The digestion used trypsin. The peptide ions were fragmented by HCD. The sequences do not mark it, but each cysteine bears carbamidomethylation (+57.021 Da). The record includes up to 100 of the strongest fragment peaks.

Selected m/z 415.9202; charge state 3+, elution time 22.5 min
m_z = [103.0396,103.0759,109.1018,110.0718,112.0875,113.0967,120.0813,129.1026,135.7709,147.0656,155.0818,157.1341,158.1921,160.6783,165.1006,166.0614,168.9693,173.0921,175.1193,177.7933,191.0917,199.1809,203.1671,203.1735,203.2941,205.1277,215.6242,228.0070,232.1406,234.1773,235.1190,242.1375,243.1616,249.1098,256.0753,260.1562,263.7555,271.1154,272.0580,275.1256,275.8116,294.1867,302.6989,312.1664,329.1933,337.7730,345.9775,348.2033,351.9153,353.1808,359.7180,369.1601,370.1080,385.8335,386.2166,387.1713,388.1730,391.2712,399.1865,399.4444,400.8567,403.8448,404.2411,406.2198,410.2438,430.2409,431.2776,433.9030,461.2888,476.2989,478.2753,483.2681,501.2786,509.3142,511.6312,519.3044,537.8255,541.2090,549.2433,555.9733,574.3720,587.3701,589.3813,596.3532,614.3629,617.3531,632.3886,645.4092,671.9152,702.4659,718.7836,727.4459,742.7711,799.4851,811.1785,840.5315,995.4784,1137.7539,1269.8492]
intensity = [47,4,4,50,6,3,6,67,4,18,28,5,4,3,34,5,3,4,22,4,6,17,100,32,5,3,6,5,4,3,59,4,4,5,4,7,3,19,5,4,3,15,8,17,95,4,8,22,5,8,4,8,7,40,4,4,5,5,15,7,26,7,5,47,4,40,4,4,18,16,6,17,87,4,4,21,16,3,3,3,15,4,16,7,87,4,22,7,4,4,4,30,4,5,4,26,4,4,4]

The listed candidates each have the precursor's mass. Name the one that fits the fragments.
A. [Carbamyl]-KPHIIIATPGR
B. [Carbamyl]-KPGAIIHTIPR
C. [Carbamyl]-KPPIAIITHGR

Option A. Match counts for b and y ions: 15 for A, 2 for B and 3 for C.

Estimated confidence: 99%
Marked peaks: [(329.1933, "y3"), (614.3629, "y6"), (501.2786, "y5"), (235.1190, "internal PH"), (110.0718, "immonium H"), (406.2198, "b3"), (430.2409, "y4"), (165.1006, "y3²⁺"), (727.4459, "y7"), (155.0818, "internal PG"), (840.5315, "y8"), (632.3886, "b5"), (175.1193, "y1"), (348.2033, "internal PHI"), (519.3044, "b4"), (461.2888, "internal PHII"), (483.2681, "y5-H2O"), (312.1664, "y3-NH3"), (537.8255, "y10²⁺"), (574.3720, "internal PHIII"), (596.3532, "y6-H2O"), (260.1562, "b4²⁺"), (645.4092, "internal PHIIIA"), (215.6242, "y4²⁺"), (112.0875, "immonium R-NH3"), (799.4851, "b7-NH3"), (232.1406, "y2"), (410.2438, "prec-NH3³⁺"), (242.1375, "y5-H2O²⁺"), (173.0921, "internal AT")]